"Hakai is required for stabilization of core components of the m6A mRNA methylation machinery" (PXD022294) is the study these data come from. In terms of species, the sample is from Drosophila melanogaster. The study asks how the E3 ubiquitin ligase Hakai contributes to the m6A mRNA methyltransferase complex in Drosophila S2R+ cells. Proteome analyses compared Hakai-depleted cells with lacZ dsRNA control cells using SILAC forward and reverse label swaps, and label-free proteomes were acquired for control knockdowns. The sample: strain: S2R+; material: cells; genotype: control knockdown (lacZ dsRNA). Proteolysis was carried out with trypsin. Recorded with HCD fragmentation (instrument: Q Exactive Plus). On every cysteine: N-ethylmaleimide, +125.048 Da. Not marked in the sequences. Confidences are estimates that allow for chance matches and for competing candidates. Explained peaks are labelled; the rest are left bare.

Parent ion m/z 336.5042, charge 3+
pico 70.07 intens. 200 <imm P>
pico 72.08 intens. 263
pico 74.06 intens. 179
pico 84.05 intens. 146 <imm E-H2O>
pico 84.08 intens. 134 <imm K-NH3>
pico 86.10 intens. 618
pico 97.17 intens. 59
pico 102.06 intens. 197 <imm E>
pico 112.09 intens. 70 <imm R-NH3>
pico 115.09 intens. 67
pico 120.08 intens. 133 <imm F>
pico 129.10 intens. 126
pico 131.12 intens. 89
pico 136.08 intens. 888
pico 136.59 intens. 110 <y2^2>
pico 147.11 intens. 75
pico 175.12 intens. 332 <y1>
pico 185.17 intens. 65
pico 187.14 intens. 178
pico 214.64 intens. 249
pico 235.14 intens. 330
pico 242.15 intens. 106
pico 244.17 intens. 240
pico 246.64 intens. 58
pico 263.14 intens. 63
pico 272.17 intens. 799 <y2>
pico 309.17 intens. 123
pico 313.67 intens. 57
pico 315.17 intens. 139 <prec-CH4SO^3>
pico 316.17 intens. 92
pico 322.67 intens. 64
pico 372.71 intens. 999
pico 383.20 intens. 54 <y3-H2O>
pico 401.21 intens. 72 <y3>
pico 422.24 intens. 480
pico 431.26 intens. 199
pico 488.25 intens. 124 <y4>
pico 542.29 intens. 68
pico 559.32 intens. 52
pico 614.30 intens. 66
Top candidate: M[Oxidation]KPFSEPR 0.99
Modified residues: oxidation on M1
Molecular formula: C44H70N12O13S
Monoisotopic mass: 1006.4906 Da
Share of listed intensity explained: 30%
Bond coverage: 4 of 7
Source protein: Spectrin alpha chain (alpha-Spec, P13395)
Position in protein: 2387-2394
Protein's organism: Drosophila melanogaster
Order not fixed by the main ion series: M1-F4